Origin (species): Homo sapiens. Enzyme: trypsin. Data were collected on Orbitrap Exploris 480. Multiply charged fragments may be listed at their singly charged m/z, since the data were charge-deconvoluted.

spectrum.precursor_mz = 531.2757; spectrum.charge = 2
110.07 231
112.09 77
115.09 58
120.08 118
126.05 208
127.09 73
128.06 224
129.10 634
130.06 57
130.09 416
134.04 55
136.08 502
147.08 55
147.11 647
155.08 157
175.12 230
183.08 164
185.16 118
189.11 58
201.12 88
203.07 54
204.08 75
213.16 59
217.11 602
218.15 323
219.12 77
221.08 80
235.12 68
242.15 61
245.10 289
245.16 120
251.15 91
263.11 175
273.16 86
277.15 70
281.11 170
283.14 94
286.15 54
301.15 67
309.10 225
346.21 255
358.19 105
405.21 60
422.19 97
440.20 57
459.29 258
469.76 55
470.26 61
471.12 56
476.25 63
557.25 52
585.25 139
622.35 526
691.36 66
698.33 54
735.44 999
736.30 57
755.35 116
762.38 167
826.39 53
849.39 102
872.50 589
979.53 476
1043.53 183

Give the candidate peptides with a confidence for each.
[Acetyl]-M[Oxidation]HLYLGAAK [0.90]

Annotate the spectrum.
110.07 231 [imm(H)]
112.09 77 [?]
115.09 58 [?]
120.08 118 [?]
126.05 208 [?]
127.09 73 [?]
128.06 224 [?]
129.10 634 [y1-H2O]
130.06 57 [?]
130.09 416 [y1-NH3]
134.04 55 [?]
136.08 502 [imm(Y)]
147.08 55 [?]
147.11 647 [y1]
155.08 157 [?]
175.12 230 [?]
183.08 164 [?]
185.16 118 [?]
189.11 58 [?]
201.12 88 [y2-NH3]
203.07 54 [?]
204.08 75 [?]
213.16 59 [?]
217.11 602 [?]
218.15 323 [y2]
219.12 77 [?]
221.08 80 [?]
235.12 68 [?]
242.15 61 [int. LGA]
245.10 289 [?]
245.16 120 [?]
251.15 91 [int. HL]
263.11 175 [b2-CH4SO]
273.16 86 [?]
277.15 70 [int. LY]
281.11 170 [?]
283.14 94 [?]
286.15 54 [?]
301.15 67 [?]
309.10 225 [b2-H2O]
346.21 255 [y4]
358.19 105 [?]
405.21 60 [int. YLGA]
422.19 97 [b3-H2O]
440.20 57 [b3]
459.29 258 [y5]
469.76 55 [?]
470.26 61 [?]
471.12 56 [?]
476.25 63 [?]
557.25 52 [?]
585.25 139 [b4-H2O]
622.35 526 [y6]
691.36 66 [?]
698.33 54 [b5-H2O]
735.44 999 [y7]
736.30 57 [?]
755.35 116 [b6-H2O]
762.38 167 [?]
826.39 53 [b7-H2O]
849.39 102 [?]
872.50 589 [y8]
979.53 476 [?]
1043.53 183 [?]

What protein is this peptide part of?
Acetyl-CoA carboxylase 1 (ACACA, Q13085), residues 1401 to 1409 (shared; other genes: 1).

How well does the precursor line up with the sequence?
By calculation the m/z is 531.2761, which means an error of -0.7 ppm.